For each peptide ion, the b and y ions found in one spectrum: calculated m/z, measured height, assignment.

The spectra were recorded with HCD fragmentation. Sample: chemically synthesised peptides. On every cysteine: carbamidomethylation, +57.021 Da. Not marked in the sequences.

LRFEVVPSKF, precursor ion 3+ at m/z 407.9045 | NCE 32
166.086 70 "y1"; 239.637 100 "y4^2"; 270.192 60 "b2"; 273.655 20 "b4^2"; 294.181 250 "y2"; 381.213 150 "y3"
417.261 70 "b3"; 478.266 410 "y4"; 546.303 999 "b4"; 577.334 20 "y5"; 645.372 659 "b5"; 744.440 30 "b6"

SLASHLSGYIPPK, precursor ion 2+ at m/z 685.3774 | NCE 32
147.113 100 "y1"; 201.123 100 "b2"; 244.166 320 "y2"; 272.160 30 "b3"; 341.218 999 "y3"; 359.193 10 "b4"
454.302 20 "y4"; 496.251 70 "b5"; 506.285 60 "y9^2"; 549.801 50 "y10^2"; 585.319 80 "y11^2"; 609.336 110 "b6"
674.387 20 "y6"; 696.367 50 "b7"; 753.389 60 "b8"; 761.419 80 "y7"; 874.503 90 "y8"; 916.452 260 "b9"
1011.562 40 "y9"; 1029.536 240 "b10"; 1098.594 20 "y10"; 1169.631 20 "y11"

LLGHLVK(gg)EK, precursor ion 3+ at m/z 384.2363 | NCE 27
147.113 70 "y1"; 227.175 60 "b2"; 276.155 70 "y2"; 421.256 130 "b4"; 434.256 599 "y6^2"; 462.767 669 "y7^2"
518.293 260 "y3"; 519.309 999 "y8^2"; 617.362 410 "y4"; 730.446 500 "y5"; 867.505 40 "y6"

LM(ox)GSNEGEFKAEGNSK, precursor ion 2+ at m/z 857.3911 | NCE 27
261.127 400 "b2"; 405.209 400 "y4"; 534.252 200 "y5"; 605.289 599 "y6"; 648.266 200 "b6"; 727.331 999 "y14^2"
800.849 599 "y15^2"; 880.452 400 "y8"; 1066.516 599 "y10"; 1309.602 400 "y12"; 1453.655 799 "y14"

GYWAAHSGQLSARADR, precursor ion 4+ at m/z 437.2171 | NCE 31
175.119 230 "y1"; 221.092 100 "b2"; 338.180 40 "y6^2"; 361.183 10 "y3"; 394.722 40 "y7^2"; 399.874 549 "y11^3"
423.553 210 "y12^3"; 447.232 370 "y13^3"; 458.752 20 "y8^2"; 487.262 290 "y9^2"; 509.259 270 "y14^3"; 530.778 999 "y10^2"
599.308 380 "y11^2"; 634.826 500 "y12^2"; 670.345 260 "y13^2"

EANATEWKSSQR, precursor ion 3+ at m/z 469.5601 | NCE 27
175.119 40 "y1"; 201.087 50 "b2"; 239.124 20 "y4^2"; 303.178 190 "y2"; 315.130 10 "b3"; 390.210 120 "y3"
396.212 450 "y6^2"; 460.733 330 "y7^2"; 477.242 509 "y4"; 511.257 999 "y8^2"; 546.775 659 "y9^2"; 603.797 629 "y10^2"
605.337 160 "y5"; 639.315 120 "y11^2"; 791.416 110 "y6"; 920.458 30 "y7"; 1021.506 20 "y8"